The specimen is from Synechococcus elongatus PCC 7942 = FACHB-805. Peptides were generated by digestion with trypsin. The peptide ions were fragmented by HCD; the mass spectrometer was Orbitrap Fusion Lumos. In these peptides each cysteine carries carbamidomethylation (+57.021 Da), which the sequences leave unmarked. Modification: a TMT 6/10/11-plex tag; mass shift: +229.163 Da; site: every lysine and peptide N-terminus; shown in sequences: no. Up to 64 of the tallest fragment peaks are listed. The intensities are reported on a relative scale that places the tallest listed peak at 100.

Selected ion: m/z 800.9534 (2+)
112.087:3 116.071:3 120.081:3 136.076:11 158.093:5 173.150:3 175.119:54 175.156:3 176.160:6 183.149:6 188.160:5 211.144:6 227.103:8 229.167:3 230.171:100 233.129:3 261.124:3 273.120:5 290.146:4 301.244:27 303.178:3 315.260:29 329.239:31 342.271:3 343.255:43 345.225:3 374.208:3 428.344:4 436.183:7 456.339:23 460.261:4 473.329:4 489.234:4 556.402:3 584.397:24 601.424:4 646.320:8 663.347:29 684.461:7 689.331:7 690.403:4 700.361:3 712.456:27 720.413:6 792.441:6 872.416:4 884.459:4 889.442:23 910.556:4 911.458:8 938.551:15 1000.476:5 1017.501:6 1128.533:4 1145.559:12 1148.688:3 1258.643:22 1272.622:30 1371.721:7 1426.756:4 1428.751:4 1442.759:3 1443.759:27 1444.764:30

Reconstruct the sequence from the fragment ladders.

The precursor's neutral mass is 1599.892 Da, given m/z 800.9534 and charge 2+.

Stepping through the y ions from the C-terminus, beginning from water plus a proton (19.018):
y1 175.119: +156.101 = R
y2 290.146: +115.027 = D
y? 663.347: +373.201 = residues left unassigned
y? 889.442: +226.095 = a gap that fits E + P (order open)
y? 1017.501: +128.059 = Q
y? 1145.559: +128.058 = Q
y? 1258.643: +113.084 = L/I
Interval from the last y ion to the full peptide (MH+): 342.26 = L/I with the terminal +229.16

b series, read from the N-terminus, beginning at a proton (1.007):
b1 343.255: +342.248 = L/I with the terminal +229.16
b2 456.339: +113.084 = L/I
b3 584.397: +128.058 = Q
b4 712.456: +128.059 = Q
b6 938.551: +226.095 = a gap that fits E + P (order open)
b8 1148.688: +210.137 = a gap that fits L/I + P (order open)
Spacing between the final b ion and MH+ minus water: 434.20 = residues left unassigned

Given the precursor mass, the b ion at 1148.688 and the y ion at 290.146 break bonds that are 163.07 apart: Y

What the steps support is LLQQ[226.095][210.137]YDR; they leave the rest open. Leu and Ile weigh the same, so both are written L.

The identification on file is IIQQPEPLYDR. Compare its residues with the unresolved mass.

PE accounts for the 226.095 gap (calc. 226.095).
PL accounts for the 210.137 gap (calc. 210.137).
Its calculated mass is 1599.882 Da, and the precursor gives 1599.892.

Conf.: 0.90
Interpreted peaks: {"112.087": "immonium R-NH3", "136.076": "immonium Y", "158.093": "y1-NH3", "175.119": "y1", "183.149": "internal-PL-CO", "211.144": "internal-PL", "227.103": "internal-PE", "230.171": "tag ion", "273.120": "y2-NH3", "290.146": "y2", "315.260": "a1", "343.255": "b1", "374.208": "internal-PLY", "428.344": "a2", "436.183": "y3-NH3", "456.339": "b2", "489.234": "internal-PLYD", "556.402": "a3", "584.397": "b3", "646.320": "y5-NH3", "663.347": "y5", "684.461": "a4", "712.456": "b4", "792.441": "precursor-NH3 2+", "872.416": "y7-NH3", "889.442": "y7", "910.556": "a6", "938.551": "b6", "1000.476": "y8-NH3", "1017.501": "y8", "1128.533": "y9-NH3", "1145.559": "y9", "1148.688": "b8", "1258.643": "y10"}